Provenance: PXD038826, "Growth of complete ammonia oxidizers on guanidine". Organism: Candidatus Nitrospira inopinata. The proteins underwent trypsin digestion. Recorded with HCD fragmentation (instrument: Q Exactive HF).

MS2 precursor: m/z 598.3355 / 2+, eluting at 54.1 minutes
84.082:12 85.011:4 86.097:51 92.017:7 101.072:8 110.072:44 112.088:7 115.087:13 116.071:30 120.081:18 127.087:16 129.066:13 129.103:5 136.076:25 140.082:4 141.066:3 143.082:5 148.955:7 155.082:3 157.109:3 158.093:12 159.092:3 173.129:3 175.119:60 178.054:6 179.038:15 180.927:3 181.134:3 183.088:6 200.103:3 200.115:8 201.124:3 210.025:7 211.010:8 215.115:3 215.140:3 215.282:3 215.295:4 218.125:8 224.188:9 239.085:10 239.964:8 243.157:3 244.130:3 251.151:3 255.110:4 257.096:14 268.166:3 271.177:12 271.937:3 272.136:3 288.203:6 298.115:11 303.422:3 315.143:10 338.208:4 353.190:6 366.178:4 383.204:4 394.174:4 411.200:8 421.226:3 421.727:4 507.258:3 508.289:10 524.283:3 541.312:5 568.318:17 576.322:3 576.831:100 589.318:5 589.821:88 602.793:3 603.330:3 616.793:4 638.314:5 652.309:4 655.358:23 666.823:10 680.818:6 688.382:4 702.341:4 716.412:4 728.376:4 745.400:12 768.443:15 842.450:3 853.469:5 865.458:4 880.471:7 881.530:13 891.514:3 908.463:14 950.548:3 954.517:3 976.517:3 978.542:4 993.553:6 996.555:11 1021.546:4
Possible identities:
* [Carbamyl]-RDLLFGYLR [strong]
Modified residues: carbamylation on the N-terminus; Intensity explained: 45%; Backbone bonds with an ion: 8 of 8; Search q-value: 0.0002; From protein: CBS domain-containing protein (NITINOP_0566, A0A0S4KT14); Residues: 130-138; Protein's organism: Candidatus Nitrospira; Neutral mass: 1194.656 Da; Residues the ladder does not order: none
Annotation: 86.097 = Imm-L/I | 112.088 = Imm-R-NH3 | 120.081 = Imm-F | 136.076 = Imm-Y | 157.109 = y1-H2O | 158.093 = y1-NH3 | 175.119 = y1 | 200.115 = b1 | 271.177 = y2-NH3 | 288.203 = y2 | 298.115 = b2-NH3 | 315.143 = b2 | 411.200 = b3-NH3 | 508.289 = y4 | 524.283 = b4-NH3 | 541.312 = b4 | 589.821 = parent-NH3²⁺ | 655.358 = y5 | 688.382 = b5 | 728.376 = b6-NH3 | 745.400 = b6 | 768.443 = y6 | 880.471 = a7 | 881.530 = y7 | 908.463 = b7 | 978.542 = y8-H2O | 993.553 = a8 | 996.555 = y8 | 1021.546 = b8